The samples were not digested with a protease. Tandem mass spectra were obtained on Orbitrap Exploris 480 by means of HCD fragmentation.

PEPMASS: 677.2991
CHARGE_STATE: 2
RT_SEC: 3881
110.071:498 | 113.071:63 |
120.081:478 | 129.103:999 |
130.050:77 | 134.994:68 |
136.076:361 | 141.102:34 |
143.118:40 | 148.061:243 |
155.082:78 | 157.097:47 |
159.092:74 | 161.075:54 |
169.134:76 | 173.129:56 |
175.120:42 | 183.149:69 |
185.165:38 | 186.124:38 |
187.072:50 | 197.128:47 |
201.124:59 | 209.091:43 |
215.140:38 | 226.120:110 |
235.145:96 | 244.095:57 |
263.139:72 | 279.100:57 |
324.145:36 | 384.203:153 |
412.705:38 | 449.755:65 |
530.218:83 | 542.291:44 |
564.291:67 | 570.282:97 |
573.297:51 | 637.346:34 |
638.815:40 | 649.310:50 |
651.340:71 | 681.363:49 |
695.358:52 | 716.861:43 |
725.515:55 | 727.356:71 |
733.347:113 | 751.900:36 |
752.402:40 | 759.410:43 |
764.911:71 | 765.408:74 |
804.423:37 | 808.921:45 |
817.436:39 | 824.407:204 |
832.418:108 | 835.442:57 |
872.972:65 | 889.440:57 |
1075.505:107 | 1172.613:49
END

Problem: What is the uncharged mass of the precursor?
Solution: 1352.584 Da, obtained as 2 × (m/z − 1.00728).

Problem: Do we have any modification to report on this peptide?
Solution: No, there is none to report.

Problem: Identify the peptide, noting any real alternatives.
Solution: FVHWYVGEGME (confident)

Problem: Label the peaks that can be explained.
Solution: immonium H 110.07, immonium F 120.08, y1-H2O 130.05, immonium Y 136.08, y1 148.06, immonium W 159.09, internal GEG 244.10, y2 279.10, b3 384.20, a4 542.29, b4 570.28, b5 733.35, a6 804.42, b6 832.42, b7 889.44, b9 1075.51

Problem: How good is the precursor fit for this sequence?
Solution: m/z calculated: 677.3003. Resulting error: -1.7 ppm.

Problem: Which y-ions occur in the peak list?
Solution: y1 and y2.

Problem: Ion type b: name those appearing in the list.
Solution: b3, b4, b5, b6, b7 and b9.

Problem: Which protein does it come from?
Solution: Tubulin alpha-1A chain (TUBA1A, Q71U36, Homo sapiens), residues 404 to 414 (shared; other genes: 6).